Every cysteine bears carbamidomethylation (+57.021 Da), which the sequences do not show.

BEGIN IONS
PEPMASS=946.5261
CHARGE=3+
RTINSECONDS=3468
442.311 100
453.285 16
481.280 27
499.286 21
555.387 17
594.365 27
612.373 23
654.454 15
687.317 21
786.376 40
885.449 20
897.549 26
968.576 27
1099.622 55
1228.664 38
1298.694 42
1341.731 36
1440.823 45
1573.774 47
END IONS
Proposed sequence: GSLAGLLPFADANAVVLEMANEVLPVVK
Confidence: fairly confident
PTMs: none | Elemental formula: C129H213N31O38S | Error: +5.5 ppm | Backbone bonds with an ion: 12 of 27 | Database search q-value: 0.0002 | Neutral mass: 2836.556 Da
Assignments: 442.311 -> y4 | 555.387 -> y5 | 654.454 -> y6 | 897.549 -> y8 | 968.576 -> y9 | 1099.622 -> y10 | 1228.664 -> y11 | 1341.731 -> y12 | 1440.823 -> y13 | 499.286 -> b6 | 612.373 -> b7 | 1298.694 -> b14 | 481.280 -> b6-H2O | 594.365 -> b7-H2O

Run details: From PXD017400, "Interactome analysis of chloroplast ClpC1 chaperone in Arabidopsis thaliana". The sample material stems from Arabidopsis thaliana. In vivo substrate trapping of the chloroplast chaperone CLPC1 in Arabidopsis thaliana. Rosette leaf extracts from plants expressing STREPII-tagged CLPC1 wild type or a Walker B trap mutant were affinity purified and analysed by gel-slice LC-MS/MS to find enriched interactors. Sample conditions: material: rosette leaf, StrepTactin affinity eluate. The digest was prepared with trypsin. The experiment used Q Exactive as its mass spectrometer.